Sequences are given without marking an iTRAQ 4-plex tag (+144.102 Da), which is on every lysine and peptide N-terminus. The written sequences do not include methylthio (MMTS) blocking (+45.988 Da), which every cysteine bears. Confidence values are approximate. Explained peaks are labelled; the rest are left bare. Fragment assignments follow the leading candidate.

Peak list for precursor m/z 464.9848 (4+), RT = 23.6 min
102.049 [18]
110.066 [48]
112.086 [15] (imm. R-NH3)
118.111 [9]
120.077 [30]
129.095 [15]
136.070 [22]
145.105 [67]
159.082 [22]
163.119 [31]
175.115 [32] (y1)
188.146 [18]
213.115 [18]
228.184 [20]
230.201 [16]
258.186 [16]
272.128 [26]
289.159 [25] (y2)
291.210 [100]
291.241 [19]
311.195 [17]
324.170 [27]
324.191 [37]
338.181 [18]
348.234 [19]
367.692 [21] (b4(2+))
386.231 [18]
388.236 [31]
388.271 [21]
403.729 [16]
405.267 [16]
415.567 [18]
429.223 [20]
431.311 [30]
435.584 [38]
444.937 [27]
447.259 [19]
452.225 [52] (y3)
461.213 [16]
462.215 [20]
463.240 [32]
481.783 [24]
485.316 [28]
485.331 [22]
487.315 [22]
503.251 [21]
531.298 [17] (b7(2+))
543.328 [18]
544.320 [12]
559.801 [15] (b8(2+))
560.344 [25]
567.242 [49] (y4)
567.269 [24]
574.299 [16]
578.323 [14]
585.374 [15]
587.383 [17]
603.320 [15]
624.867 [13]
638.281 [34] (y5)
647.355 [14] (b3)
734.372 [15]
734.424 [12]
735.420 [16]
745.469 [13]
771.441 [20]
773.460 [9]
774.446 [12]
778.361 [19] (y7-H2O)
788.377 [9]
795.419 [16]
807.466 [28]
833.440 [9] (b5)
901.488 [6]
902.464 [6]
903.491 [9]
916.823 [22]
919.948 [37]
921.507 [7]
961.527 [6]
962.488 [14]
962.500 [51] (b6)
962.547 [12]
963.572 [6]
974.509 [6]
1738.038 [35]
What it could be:
  DKDSVEVGTADYNR (0.90)
Modifications: only the fixed ones
Error: -2.9 ppm
Matched intensity: 19%
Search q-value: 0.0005
Observed mass: 1855.910 Da
Stretches of unproven order: D1-D3

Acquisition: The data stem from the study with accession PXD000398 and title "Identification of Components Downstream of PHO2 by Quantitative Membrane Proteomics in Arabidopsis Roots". The analysed material came from Arabidopsis thaliana. Experimental condition: material: root; fraction: SCX fraction 48. Protease for the digest: trypsin. Instrument = TripleTOF 5600.